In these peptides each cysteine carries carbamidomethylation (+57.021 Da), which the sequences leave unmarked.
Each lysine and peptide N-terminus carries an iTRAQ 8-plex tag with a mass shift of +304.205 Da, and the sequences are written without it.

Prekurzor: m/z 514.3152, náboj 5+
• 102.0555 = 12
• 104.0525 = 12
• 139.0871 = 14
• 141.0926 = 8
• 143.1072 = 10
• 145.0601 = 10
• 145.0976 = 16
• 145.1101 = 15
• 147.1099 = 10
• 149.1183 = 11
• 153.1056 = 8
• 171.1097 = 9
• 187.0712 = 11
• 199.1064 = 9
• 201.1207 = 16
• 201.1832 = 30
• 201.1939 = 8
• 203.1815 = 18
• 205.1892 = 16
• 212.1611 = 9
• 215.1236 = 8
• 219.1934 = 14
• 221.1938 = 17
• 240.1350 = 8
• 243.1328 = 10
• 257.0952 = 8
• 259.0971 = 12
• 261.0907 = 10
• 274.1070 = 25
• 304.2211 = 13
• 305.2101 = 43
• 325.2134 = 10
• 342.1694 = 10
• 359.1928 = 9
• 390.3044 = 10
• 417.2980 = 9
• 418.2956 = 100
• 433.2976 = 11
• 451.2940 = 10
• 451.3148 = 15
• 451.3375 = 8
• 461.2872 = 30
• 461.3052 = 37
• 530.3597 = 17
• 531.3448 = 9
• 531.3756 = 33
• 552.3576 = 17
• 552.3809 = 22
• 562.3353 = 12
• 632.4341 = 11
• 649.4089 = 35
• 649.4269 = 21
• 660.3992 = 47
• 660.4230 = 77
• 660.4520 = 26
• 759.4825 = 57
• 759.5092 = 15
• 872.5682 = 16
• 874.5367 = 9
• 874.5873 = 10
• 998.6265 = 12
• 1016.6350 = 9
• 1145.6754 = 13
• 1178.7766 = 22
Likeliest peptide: LLEVLSGEMLPKPTK
Confidence: almost certain
Elemental formula: C96[13C]21H203N26[15N]3O31S
Theoretical neutral mass: 2566.5536 Da
Bonds covered: 11 of 14
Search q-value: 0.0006
Observed mass: 2566.540 Da
Assigned peaks:
• 102.0555 = 12 [E immonium]
• 104.0525 = 12 [M immonium]
• 139.0871 = 14 [none]
• 141.0926 = 8 [none]
• 143.1072 = 10 [none]
• 145.0601 = 10 [none]
• 145.0976 = 16 [none]
• 145.1101 = 15 [none]
• 147.1099 = 10 [none]
• 149.1183 = 11 [none]
• 153.1056 = 8 [none]
• 171.1097 = 9 [none]
• 187.0712 = 11 [none]
• 199.1064 = 9 [none]
• 201.1207 = 16 [none]
• 201.1832 = 30 [none]
• 201.1939 = 8 [none]
• 203.1815 = 18 [none]
• 205.1892 = 16 [none]
• 212.1611 = 9 [none]
• 215.1236 = 8 [none]
• 219.1934 = 14 [none]
• 221.1938 = 17 [none]
• 240.1350 = 8 [none]
• 243.1328 = 10 [none]
• 257.0952 = 8 [none]
• 259.0971 = 12 [none]
• 261.0907 = 10 [none]
• 274.1070 = 25 [none]
• 304.2211 = 13 [none]
• 305.2101 = 43 [intact tag]
• 325.2134 = 10 [y(3) 2+]
• 342.1694 = 10 [none]
• 359.1928 = 9 [none]
• 390.3044 = 10 [a(1)]
• 417.2980 = 9 [none]
• 418.2956 = 100 [b(1)]
• 433.2976 = 11 [none]
• 451.2940 = 10 [none]
• 451.3148 = 15 [y(1)]
• 451.3375 = 8 [none]
• 461.2872 = 30 [none]
• 461.3052 = 37 [none]
• 530.3597 = 17 [none]
• 531.3448 = 9 [none]
• 531.3756 = 33 [b(2)]
• 552.3576 = 17 [y(2)]
• 552.3809 = 22 [none]
• 562.3353 = 12 [none]
• 632.4341 = 11 [a(3)]
• 649.4089 = 35 [none]
• 649.4269 = 21 [y(3)]
• 660.3992 = 47 [none]
• 660.4230 = 77 [b(3)]
• 660.4520 = 26 [none]
• 759.4825 = 57 [b(4)]
• 759.5092 = 15 [none]
• 872.5682 = 16 [b(5)]
• 874.5367 = 9 [none]
• 874.5873 = 10 [none]
• 998.6265 = 12 [b(7)-H2O]
• 1016.6350 = 9 [b(7)]
• 1145.6754 = 13 [b(8)]
• 1178.7766 = 22 [y(5)]

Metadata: The origin of the sample is Felis catus. Experimental condition: time: 7 days post-infection. The peptides come from proteins digested with trypsin. Mass spectrometer used: TripleTOF 5600.